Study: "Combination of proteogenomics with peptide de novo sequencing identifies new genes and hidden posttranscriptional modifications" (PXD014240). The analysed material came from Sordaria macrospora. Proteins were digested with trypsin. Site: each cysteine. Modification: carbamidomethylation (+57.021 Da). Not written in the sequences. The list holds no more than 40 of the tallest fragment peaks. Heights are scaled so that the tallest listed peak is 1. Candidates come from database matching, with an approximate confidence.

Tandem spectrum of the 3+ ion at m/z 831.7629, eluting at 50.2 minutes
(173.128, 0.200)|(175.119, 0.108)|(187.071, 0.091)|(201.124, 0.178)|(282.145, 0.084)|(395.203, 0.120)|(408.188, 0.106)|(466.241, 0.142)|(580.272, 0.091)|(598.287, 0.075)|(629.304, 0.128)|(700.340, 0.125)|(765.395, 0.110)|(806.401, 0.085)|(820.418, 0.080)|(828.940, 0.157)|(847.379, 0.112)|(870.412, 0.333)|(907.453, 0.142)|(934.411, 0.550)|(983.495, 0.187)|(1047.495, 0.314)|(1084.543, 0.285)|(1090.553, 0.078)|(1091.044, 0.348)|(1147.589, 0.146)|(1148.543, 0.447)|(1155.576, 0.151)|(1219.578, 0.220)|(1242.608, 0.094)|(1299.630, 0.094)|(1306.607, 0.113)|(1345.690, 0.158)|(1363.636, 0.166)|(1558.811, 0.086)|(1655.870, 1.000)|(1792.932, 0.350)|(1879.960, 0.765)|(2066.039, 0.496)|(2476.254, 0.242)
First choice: SLLNWSHPGRPEVITSGTGISER (near certain)
Intensity explained: 43%
Cleavages seen: 11 of 22
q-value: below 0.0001
Organism: Sordaria macrospora
Measured neutral mass: 2492.267 Da
Peak identities:
175.119: y1 +R
806.401: y8
907.453: y9 +T
1345.690: y13
1558.811: y15 +GR
1655.870: y16 +P
1792.932: y17 +H
1879.960: y18 +S
2066.039: y19 +W
1090.553: y20(2+) +N
201.124: b2 +SL
820.418: b7-H2O
173.128: a2
Probable second peptide in the scan: EGLGSATLSM(+15.99)AYAGYR/2 at m/z 831.89, with b2 187.071, y3 395.203, y4 466.241, y5 629.304, y6 700.340, y7 847.379, y8 934.411, y9 1047.495, y10 1148.543, y11 1219.578, y12 1306.607, y13 1363.636